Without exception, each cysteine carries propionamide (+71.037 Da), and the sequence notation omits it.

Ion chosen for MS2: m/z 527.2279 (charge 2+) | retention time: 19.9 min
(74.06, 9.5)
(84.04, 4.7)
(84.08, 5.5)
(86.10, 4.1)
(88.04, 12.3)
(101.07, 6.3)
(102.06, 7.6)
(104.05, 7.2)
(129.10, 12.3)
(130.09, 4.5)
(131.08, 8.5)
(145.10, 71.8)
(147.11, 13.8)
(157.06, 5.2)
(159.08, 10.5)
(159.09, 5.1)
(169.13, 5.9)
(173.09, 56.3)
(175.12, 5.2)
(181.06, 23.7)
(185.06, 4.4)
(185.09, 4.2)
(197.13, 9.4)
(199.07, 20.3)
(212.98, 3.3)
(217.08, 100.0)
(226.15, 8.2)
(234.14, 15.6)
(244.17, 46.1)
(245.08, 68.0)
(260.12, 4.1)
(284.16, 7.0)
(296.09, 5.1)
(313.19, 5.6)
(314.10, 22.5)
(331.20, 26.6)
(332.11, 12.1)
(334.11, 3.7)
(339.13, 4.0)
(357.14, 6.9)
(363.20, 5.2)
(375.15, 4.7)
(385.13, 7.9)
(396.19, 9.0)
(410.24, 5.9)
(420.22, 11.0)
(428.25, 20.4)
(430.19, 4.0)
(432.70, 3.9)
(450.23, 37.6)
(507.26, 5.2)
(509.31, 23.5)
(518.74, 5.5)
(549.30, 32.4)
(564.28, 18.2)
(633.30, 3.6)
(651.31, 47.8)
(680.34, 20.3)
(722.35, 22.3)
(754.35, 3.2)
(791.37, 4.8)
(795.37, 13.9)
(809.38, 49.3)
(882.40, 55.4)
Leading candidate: DESASGSWSK (99%)
Formula: C43H64N12O19
Calculated mass: 1052.4411 Da
Precursor error: +0.2 ppm
Bond coverage: 8 of 9
Protein match: Xylulose kinase (XYLB, Q3SYZ6)
Neutral mass: 1052.441 Da
Annotation: {"147.11": "y1", "234.14": "y2", "420.22": "y3", "507.26": "y4", "564.28": "y5", "651.31": "y6", "722.35": "y7", "809.38": "y8", "245.08": "b2", "332.11": "b3", "129.10": "y1-18", "130.09": "y1-17", "633.30": "y6-18", "791.37": "y8-18", "396.19": "y8-18(2+)", "314.10": "b3-18", "385.13": "b4-18", "88.04": "a1", "217.08": "a2", "131.08": "int. SA-28", "159.08": "int. SA", "84.04": "imm(E-18)", "84.08": "imm(K-17)", "102.06": "imm(E)", "159.09": "imm(W)"}
Probably mixed in: TASDMVSTSR (2+, m/z 527.75): b2 173.09, y1 175.12, b3 260.12, y3 363.20, b4 375.15, y4 450.23, y5 549.30, y6 680.34, y7 795.37, y8 882.40

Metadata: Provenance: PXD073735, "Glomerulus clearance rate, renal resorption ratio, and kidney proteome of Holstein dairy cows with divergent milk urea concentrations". Sample source (organism): Bos taurus. Sample details: strain: German Holstein; material: kidney cortex and medulla; medium: total mixed ration, 15% crude protein. Digested with trypsin. Data acquired on Q Exactive HF.